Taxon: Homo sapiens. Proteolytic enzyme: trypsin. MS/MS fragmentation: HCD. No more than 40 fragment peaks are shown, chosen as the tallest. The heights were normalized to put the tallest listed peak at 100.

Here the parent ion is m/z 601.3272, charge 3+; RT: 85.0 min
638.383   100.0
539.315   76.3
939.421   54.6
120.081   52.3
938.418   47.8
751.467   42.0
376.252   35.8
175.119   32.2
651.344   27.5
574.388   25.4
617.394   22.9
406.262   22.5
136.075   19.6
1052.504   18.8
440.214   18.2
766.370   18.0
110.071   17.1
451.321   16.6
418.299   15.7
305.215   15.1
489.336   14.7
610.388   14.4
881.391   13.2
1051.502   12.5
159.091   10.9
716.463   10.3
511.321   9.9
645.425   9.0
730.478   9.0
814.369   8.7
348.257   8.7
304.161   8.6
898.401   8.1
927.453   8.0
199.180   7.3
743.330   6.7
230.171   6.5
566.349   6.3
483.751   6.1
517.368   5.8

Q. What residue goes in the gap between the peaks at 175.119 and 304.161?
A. Delta = 129.042; match: glutamate (E) (residue mass 129.043).

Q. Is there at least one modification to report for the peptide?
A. Yes, the peptide carries a TMTpro tag on the N-terminus.

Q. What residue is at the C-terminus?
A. R, that is, arginine.

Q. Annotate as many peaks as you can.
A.
y1 175.119
y2 304.161
y5 651.344
y6 766.370
y7 881.391
y8 938.418
y9 1051.502
b1 376.252
b2 539.315
b3 638.383
b4 751.467
a1 348.257
a2 511.321
a3 610.388
F immonium 120.081
Y immonium 136.075
tag ion 305.215
y8 13C 939.421

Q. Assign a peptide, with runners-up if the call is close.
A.
#1 [+304.2071]-AYVLLGDDSFLER, probability 99%

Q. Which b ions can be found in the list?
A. b1, b2, b3 and b4.

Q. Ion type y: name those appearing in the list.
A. y1, y2, y5, y6, y7, y8 and y9.

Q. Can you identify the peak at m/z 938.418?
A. The peak at m/z 938.418 belongs to y8, i.e. the last 8 residues (GDDSFLER), charge 1+.

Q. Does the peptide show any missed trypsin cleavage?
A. No missed sites.